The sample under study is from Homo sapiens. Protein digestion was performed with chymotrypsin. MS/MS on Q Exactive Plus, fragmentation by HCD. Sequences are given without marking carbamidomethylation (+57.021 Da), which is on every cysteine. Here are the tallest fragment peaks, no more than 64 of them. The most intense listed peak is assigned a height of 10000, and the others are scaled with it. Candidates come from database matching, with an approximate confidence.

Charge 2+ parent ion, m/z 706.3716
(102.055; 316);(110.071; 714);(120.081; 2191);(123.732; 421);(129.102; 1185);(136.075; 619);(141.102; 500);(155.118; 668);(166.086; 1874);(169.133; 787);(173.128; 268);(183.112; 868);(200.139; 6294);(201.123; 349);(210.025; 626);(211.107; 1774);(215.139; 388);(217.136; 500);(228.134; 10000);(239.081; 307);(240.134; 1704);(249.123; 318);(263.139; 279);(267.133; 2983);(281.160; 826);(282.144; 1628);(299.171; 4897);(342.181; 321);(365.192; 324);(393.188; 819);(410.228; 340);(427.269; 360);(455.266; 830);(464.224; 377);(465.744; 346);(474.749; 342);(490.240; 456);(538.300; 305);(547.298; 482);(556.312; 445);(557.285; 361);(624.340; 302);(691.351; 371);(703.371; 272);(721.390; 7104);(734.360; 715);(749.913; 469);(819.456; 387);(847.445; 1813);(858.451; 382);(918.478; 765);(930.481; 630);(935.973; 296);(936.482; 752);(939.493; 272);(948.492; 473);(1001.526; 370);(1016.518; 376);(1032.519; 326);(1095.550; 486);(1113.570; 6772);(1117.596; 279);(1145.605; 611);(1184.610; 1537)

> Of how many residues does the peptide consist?
A total of 13 residues.

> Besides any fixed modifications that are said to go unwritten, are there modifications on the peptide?
No, nothing to report.

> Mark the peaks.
{"166.086": "y(1)", "267.133": "y(2)", "624.340": "y(5)", "721.390": "y(6)", "858.451": "y(7)", "1016.518": "y(9)", "1113.570": "y(10)", "557.285": "y(10)^2", "1184.610": "y(11)", "228.134": "b(2)", "299.171": "b(3)", "691.351": "b(7)", "1032.519": "b(10)", "1145.605": "b(11)", "249.123": "y(2)-H2O", "1095.550": "y(10)-H2O", "211.107": "b(2)-NH3", "281.160": "b(3)-H2O", "282.144": "b(3)-NH3", "200.139": "a(2)", "215.139": "internal IT", "342.181": "internal PPF", "393.188": "internal PGTH", "455.266": "internal PPFI", "490.240": "internal PGTHP", "556.312": "internal PPFIT", "110.071": "imm. H", "120.081": "imm. F"}

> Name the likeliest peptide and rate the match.
1. NLAPGTHPPFITF, probability 0.98

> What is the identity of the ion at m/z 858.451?
m/z 858.451 is assigned as y(7), that is, the last 7 residues (HPPFITF), charge 1+.

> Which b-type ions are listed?
b2, b3, b7, b10 and b11.

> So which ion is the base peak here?
m/z: 228.134 | Ion: b(2) | Description: the first 2 residues (NL), charge 1+